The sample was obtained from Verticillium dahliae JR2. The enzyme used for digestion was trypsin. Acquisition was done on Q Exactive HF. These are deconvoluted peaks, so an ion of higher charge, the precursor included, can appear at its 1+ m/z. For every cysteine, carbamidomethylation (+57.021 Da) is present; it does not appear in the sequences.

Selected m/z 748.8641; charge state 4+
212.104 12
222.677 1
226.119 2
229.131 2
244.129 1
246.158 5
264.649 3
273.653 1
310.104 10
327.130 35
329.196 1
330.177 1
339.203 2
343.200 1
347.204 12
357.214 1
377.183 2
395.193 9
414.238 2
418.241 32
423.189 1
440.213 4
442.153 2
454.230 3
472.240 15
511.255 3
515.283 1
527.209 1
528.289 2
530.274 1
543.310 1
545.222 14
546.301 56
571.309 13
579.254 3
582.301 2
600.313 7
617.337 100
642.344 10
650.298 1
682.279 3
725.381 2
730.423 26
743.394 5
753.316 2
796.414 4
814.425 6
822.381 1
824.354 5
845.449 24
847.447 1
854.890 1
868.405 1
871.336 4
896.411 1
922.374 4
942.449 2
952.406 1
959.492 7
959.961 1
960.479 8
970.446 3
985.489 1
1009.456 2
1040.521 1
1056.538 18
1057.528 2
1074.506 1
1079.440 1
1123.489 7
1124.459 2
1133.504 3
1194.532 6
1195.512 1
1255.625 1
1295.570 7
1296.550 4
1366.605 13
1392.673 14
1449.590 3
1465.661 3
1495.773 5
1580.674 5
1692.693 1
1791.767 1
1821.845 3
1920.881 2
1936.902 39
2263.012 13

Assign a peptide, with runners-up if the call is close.
DLKDVATAGNQAAHPTGSSDPNDLAQATAR
Estimated probability: 98%
Runners-up: none found

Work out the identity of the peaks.
int(PN) (212.104), y2-NH3 (229.131), int(KD) (244.129), y2 (246.158), y5-H2O++ (264.649), y5++ (273.653), int(DPN) (327.130), y3-H2O (329.196), y3-NH3 (330.177), b3-H2O (339.203), int(KDV) (343.200), y3 (347.204), b3 (357.214), int(KDVA) (414.238), y4 (418.241), int(PNDL) (440.213), b4-H2O (454.230), b4 (472.240), y5-H2O (528.289), int(PTGSSD) (545.222), y5 (546.301), b5 (571.309), y6-NH3 (600.313), y6 (617.337), b6 (642.344), b7-H2O (725.381), y7 (730.423), b7 (743.394), b8-H2O (796.414), b8 (814.425), y8 (845.449), y18-NH3++ (896.411), y9-NH3 (942.449), y9 (959.492), b20-H2O++ (959.961), b10 (985.489), y10 (1056.538), b22++ (1074.506), b23-NH3++ (1123.489), b13 (1255.625), b14 (1392.673), b19 (1821.845), b20 (1936.902), b23 (2263.012)

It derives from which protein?
Uncharacterized protein (BJF96_g1840, A0A2J8DXG3), residues 215 to 244.

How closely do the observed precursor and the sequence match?
-0.3 ppm, based on a calculated m/z of 748.8643.

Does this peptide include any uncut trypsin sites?
Missed after K3; count 1.